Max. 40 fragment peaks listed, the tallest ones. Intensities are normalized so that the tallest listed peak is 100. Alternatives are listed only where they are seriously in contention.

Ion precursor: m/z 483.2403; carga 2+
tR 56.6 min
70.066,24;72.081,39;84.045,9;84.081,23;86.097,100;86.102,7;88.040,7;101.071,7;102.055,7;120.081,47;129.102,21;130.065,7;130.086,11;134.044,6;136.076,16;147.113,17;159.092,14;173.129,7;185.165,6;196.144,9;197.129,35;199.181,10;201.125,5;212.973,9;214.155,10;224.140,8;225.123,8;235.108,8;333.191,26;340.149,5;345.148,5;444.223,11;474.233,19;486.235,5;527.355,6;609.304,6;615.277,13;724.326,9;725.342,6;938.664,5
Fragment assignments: immonium E-H2O 84.045 | immonium K-NH3 84.081 | immonium L/I 86.097 | immonium D 88.040 | a1 101.071 | immonium E 102.055 | immonium F 120.081 | y1-H2O 129.102 | y1-NH3 130.086 | y1 147.113 | immonium W 159.092 | a2 214.155 | b2-H2O 224.140 | b2-NH3 225.123 | y2 333.191 | b3-NH3 340.149 | y3-H2O 444.223 | precursor-H2O 2+ 474.233 | b4-H2O 486.235 | y4 609.304 | b5-H2O 615.277 | y5 724.326
Best match: QLDFEWK
Confidence: 99%
Formula: C46H64N10O13 | Precursor mass error: +0.6 ppm | Share of listed intensity explained: 65% | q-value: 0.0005 | Protein's organism: Bos taurus | Residues the ladder does not order: Q1-L2, F4-E5

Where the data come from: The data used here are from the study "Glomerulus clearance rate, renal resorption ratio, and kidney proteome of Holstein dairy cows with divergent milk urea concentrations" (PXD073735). The sample under study is from Bos taurus. Sample conditions: strain: German Holstein; material: kidney cortex and medulla; medium: total mixed ration, 15% crude protein. Digestion protease: trypsin. Mass spectrometer used: Q Exactive HF.